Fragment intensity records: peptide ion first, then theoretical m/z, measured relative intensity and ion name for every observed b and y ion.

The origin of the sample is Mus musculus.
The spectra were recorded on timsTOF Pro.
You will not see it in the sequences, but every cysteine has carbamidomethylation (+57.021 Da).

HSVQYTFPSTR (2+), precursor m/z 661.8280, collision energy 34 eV
452.23, 1.00 (b4) | 607.32, 0.92 (y5) | 460.25, 0.89 (y4) | 615.29, 0.85 (b5) | 324.17, 0.76 (b3)
708.37, 0.76 (y6) | 1098.56, 0.72 (y9) | 716.34, 0.51 (b6) | 999.49, 0.51 (y8) | 871.43, 0.43 (y7)

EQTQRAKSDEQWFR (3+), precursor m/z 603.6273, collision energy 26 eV
465.24, 1.00 (b8^2) | 765.37, 1.00 (y5) | 487.21, 0.76 (b4) | 522.76, 0.73 (b9^2) | 587.28, 0.72 (b10^2)
359.16, 0.62 (b3) | 508.27, 0.62 (y3) | 776.39, 0.61 (y12^2) | 548.26, 0.59 (y8^2) | 929.48, 0.57 (b8)
322.19, 0.51 (y2) | 583.78, 0.47 (y9^2) | 967.43, 0.45 (y7) | 840.42, 0.44 (y13^2) | 714.35, 0.41 (b6)
484.22, 0.40 (y7^2) | 651.31, 0.40 (b11^2) | 880.39, 0.36 (y6) | 817.88, 0.32 (b13^2) | 643.32, 0.29 (b5)
725.86, 0.25 (y11^2) | 636.33, 0.10 (y4) | 842.45, 0.09 (b7)

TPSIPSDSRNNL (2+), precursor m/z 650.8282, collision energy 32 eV
1102.55, 1.00 (y10) | 902.43, 0.82 (y8) | 1015.52, 0.53 (y9) | 399.22, 0.47 (b4) | 603.32, 0.28 (y5)

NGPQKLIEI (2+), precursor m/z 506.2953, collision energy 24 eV
638.36, 1.00 (b6) | 880.49, 0.81 (b8) | 751.45, 0.60 (b7) | 374.23, 0.56 (y3) | 615.41, 0.41 (y5)
525.28, 0.41 (b5) | 743.47, 0.27 (y6) | 840.52, 0.26 (y7) | 397.18, 0.20 (b4) | 897.54, 0.12 (y8)

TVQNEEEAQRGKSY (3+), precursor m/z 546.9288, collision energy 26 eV
719.83, 1.00 (y12^2) | 329.18, 0.87 (b3) | 655.80, 0.67 (y11^2) | 621.79, 0.35 (b11^2) | 443.22, 0.28 (b4)
534.26, 0.26 (y9^2) | 598.78, 0.26 (y10^2) | 685.84, 0.26 (b12^2) | 397.21, 0.25 (y3) | 1067.51, 0.22 (y9)
769.37, 0.21 (y13^2) | 610.33, 0.21 (y5) | 729.35, 0.20 (b13^2) | 469.74, 0.19 (y8^2) | 809.43, 0.17 (y7)
938.47, 0.15 (y8) | 738.39, 0.13 (y6) | 454.23, 0.11 (y4)

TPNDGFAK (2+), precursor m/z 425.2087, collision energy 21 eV
651.31, 1.00 (y6) | 748.36, 0.72 (y7) | 632.27, 0.53 (b6) | 422.24, 0.34 (y4) | 537.27, 0.34 (y5)
365.22, 0.32 (y3) | 703.30, 0.29 (b7)

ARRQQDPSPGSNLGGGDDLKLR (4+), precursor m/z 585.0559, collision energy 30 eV
647.82, 1.00 (b12^2) | 465.75, 0.82 (y9^2) | 522.30, 0.66 (y10^2) | 732.87, 0.64 (b14^2) | 590.79, 0.56 (b11^2)
644.41, 0.54 (y5) | 1043.58, 0.54 (y10) | 743.39, 0.53 (y15^2) | 930.50, 0.53 (y9) | 378.20, 0.49 (b6^2)
816.46, 0.49 (y7) | 437.24, 0.46 (y8^2) | 547.28, 0.46 (b10^2) | 699.87, 0.44 (y14^2) | 470.24, 0.43 (b8^2)
791.91, 0.41 (y16^2) | 416.30, 0.39 (y3) | 704.36, 0.39 (b13^2) | 761.38, 0.37 (b15^2) | 529.38, 0.35 (y4)
755.39, 0.35 (b6) | 904.92, 0.35 (b18^2) | 873.48, 0.33 (y8) | 1025.51, 0.27 (b20^2) | 789.89, 0.24 (b16^2)
759.44, 0.17 (y6) | 640.36, 0.15 (b5) | 913.46, 0.07 (y18^2)

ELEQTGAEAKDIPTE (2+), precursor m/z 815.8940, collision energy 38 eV
346.16, 1.00 (y3) | 658.30, 0.36 (b6) | 1030.51, 0.29 (y10) | 500.24, 0.25 (b4) | 372.18, 0.24 (b3)
973.48, 0.24 (y9) | 702.37, 0.22 (y6) | 773.40, 0.19 (y7) | 601.28, 0.18 (b5) | 459.24, 0.18 (y4)
858.38, 0.14 (b8) | 902.45, 0.13 (y8) | 929.42, 0.10 (b9) | 729.34, 0.08 (b7)